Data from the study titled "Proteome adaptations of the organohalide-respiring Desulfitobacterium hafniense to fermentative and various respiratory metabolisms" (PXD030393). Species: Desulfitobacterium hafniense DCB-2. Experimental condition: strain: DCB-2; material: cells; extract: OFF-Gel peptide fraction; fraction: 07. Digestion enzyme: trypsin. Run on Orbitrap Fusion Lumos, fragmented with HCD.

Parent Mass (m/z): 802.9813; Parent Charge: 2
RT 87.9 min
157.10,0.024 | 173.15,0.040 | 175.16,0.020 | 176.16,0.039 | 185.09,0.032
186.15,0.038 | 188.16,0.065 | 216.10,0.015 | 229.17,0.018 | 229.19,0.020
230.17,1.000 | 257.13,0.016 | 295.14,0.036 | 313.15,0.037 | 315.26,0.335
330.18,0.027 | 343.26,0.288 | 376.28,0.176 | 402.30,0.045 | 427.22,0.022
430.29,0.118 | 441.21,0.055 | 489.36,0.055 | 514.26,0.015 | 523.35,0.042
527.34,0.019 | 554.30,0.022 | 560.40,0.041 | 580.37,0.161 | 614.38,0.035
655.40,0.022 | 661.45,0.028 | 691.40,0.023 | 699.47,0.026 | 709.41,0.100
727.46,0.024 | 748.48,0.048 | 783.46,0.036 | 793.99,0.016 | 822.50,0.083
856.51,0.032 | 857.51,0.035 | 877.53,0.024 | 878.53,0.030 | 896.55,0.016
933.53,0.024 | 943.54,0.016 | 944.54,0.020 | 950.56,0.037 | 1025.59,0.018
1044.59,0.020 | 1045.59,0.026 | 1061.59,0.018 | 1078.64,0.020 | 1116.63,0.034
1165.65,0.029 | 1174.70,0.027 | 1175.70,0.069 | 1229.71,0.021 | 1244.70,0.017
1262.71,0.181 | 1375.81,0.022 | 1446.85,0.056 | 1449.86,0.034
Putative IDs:
#1 (tmt)-IPSQQLEGFK(tmt) (prob. 99%)
Calculated mass: 1603.9339 Da | Precursor mass error: +8.8 ppm | Intensity explained: 71% | From protein: DUF4349 domain-containing protein (Dhaf_2837, B8FXE2) | Observed mass: 1603.948 Da
Fragment assignments:
- y1, 376.28
- y2, 523.35
- y3, 580.37
- y4, 709.41
- y5, 822.50
- y6, 950.56
- y8, 1165.65
- y9, 1262.71
- b1, 343.26
- b3, 527.34
- b4, 655.40
- b5, 783.46
- b6, 896.55
- b7, 1025.59
- y4-H2O, 691.40
- y6-NH3, 933.53
- y7-NH3, 1061.59
- y9-H2O, 1244.70
- b6-H2O, 878.53
- a1, 315.26
- int(PS-CO), 157.10
- int(PS), 185.09
- int(SQ), 216.10
- int(QQ), 257.13
- int(PSQ-H2O), 295.14
- int(PSQ), 313.15
- int(PSQQ), 441.21
- int(PSQQL), 554.30
- tag ion, 230.17